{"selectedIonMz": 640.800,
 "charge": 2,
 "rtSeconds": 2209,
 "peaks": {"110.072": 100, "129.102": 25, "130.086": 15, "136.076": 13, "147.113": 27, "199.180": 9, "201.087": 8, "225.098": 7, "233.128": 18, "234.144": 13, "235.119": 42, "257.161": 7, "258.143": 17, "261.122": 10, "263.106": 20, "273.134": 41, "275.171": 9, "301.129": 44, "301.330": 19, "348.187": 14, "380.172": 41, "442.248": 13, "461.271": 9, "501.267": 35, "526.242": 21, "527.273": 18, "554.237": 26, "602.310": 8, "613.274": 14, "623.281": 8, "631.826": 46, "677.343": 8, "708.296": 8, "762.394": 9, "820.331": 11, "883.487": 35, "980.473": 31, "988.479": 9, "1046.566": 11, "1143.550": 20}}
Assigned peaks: {"147.113": "y1", "234.144": "y2", "348.187": "y3", "461.271": "y4", "677.343": "y6", "980.473": "y9", "301.129": "b2", "820.331": "b7", "129.102": "y1-H2O", "130.086": "y1-NH3", "273.134": "a2", "110.072": "imm(H)", "136.076": "imm(Y)"}
Best candidate: HYSCISELNSK - near certain, 99%
Calculated mass: 1279.5867 Da
Backbone bonds with an ion: 6 of 10
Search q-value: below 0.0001
From protein: Syndetin (Vps50, Q8CI71)
Protein positions: 215-225
Protein's organism: Mus musculus
Neutral mass: 1279.585 Da

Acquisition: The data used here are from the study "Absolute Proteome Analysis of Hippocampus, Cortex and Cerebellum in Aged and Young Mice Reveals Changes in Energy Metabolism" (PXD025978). In terms of species, the sample is from Mus musculus. Recorded for this sample: strain: C57BL/10J; extract: SDS lysate, MED FASP LysC and trypsin digest. Proteolysis: trypsin. Instrument used: Q Exactive HF. Fragmentation used: HCD.